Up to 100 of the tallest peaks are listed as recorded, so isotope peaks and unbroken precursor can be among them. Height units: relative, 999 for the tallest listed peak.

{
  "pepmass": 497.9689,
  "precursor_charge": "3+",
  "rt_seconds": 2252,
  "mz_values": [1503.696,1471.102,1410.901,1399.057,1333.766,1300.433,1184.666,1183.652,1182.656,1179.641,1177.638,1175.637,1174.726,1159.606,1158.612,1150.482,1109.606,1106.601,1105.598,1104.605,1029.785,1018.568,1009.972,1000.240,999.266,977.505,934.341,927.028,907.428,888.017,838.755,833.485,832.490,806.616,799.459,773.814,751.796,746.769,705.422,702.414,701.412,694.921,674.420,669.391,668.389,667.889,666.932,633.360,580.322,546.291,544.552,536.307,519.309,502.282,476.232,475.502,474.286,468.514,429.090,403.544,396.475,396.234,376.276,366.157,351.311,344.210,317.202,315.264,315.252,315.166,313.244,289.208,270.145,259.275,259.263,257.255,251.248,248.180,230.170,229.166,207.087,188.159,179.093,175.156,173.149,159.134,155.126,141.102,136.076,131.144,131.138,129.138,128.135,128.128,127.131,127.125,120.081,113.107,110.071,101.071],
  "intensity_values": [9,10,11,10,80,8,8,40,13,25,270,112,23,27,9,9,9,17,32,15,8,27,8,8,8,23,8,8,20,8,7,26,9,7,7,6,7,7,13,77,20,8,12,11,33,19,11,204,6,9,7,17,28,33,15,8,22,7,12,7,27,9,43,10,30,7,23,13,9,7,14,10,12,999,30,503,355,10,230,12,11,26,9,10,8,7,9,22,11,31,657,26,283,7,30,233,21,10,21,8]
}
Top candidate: [+229.1629]-SGQK[+229.1629]PC[+57.0215]K[+229.1629]
Confidence: 0.90
PTMs: a TMT 6/10/11-plex tag on the N-terminus, a TMT 6/10/11-plex tag on K4, carbamidomethylation on C6 and a TMT 6/10/11-plex tag on K7; Molecular formula: C56[13C]12H117N14[15N]3O17S; Precursor mass error: +0.1 ppm; Bond coverage: 5 of 6; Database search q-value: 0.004; Residues whose order the peaks leave open: G2-Q3
Identified fragments: 131.138 = reporter, 128.135 = reporter, 127.125 = reporter, 230.170 = tag ion, 633.360 = y3+, 376.276 = y1+, 502.282 = b3+, 131.144 = reporter, 127.131 = reporter, 129.138 = reporter, 317.202 = b1+, 474.286 = a3+, 536.307 = y2+, 289.208 = a1+, 101.071 = imm Q, 128.128 = reporter

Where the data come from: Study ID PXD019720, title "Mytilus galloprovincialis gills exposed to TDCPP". Biological source: Mytilus galloprovincialis. Recorded for this sample: run type: fraction series; material: gills; mixed conditions: control, solvent control (acetone) and TDCPP 10 µg/L at 7 and 28 days; extract: high pH reversed-phase peptide fraction; fraction: fraction 7. Peptides were generated by digestion with trypsin. Mass spectrometer used: LTQ Orbitrap Elite.